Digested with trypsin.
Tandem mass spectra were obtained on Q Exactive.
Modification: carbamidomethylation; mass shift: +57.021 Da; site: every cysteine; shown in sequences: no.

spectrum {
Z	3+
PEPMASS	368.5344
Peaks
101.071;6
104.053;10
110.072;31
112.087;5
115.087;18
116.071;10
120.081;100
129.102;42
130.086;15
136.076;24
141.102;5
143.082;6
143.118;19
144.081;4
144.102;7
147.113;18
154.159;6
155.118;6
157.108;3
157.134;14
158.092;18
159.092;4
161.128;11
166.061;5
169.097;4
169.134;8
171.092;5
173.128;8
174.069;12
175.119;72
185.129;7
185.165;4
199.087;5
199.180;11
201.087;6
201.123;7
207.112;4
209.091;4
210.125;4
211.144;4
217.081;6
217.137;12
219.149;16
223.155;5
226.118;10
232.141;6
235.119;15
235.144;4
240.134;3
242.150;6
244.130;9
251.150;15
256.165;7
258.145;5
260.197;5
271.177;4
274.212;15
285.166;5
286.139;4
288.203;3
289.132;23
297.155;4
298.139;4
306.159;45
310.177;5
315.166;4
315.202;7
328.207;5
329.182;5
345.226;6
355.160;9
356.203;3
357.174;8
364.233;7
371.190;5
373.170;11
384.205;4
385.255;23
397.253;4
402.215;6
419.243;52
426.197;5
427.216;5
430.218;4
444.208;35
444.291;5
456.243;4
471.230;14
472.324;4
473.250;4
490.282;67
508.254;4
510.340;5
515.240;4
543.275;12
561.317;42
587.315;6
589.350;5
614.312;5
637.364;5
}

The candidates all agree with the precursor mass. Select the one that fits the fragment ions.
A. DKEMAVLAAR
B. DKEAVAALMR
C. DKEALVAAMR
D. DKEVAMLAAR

DKEAVAALMR, option B. How many b and y ions match? 3 for A, 11 for B, 5 for C and 5 for D.

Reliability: confident
Peaks accounted for: 104.053 imm. M, 112.087 imm. R-NH3, 157.108 y1-H2O, 158.092 y1-NH3, 175.119 y1, 210.125 y3²⁺, 226.118 b2-H2O, 242.150 internal-AVA, 244.130 b2, 256.165 internal-AAL, 289.132 y2-NH3, 306.159 y2, 329.182 internal-KEA, 355.160 b3-H2O, 371.190 internal-EAVA, 373.170 b3, 402.215 y3-NH3, 419.243 y3, 426.197 b4-H2O, 444.208 b4, 473.250 y4-NH3, 490.282 y4, 543.275 b5, 561.317 y5, 614.312 b6